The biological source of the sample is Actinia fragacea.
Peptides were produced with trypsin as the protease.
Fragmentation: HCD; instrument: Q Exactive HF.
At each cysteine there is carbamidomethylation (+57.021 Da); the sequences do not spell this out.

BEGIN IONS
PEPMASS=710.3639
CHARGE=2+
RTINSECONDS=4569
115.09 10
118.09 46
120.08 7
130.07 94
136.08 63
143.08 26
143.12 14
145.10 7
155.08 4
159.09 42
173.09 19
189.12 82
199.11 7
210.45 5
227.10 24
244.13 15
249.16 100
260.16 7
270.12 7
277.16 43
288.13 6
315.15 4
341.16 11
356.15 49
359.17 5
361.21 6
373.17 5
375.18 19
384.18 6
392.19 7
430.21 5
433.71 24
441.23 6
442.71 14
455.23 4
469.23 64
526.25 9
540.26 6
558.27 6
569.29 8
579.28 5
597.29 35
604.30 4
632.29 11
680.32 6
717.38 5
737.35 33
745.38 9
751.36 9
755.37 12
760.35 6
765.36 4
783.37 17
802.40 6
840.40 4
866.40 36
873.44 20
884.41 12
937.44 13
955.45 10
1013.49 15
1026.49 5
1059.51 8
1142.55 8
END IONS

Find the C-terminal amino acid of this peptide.
V = valine.

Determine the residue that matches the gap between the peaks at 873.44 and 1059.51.
The interval measures 186.07 and matches tryptophan (W), residue mass 186.08.

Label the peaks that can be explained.
y1 +V: 118.09
y2 +A: 189.12
y3 +A: 260.16
y4 +T: 361.21
b2 +YL: 277.16
b5 +PEE: 632.29
b6 +L: 745.38
b7 +G: 802.40
b8 +A: 873.44
b9 +W: 1059.51
b10-H2O: 1142.55
a2: 249.16
a5: 604.30
a6: 717.38
TAA internal: 244.13
GAW internal: 315.15
AWT-H2O internal: 341.16
PEE internal: 356.15
AWT internal: 359.17
AWTA internal: 430.21
LPEE internal: 469.23
PEELG internal: 526.25
PEELGA internal: 597.29
Y immonium: 136.08
W immonium: 159.09

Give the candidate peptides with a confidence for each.
YLPEELGAWTAAV [confident]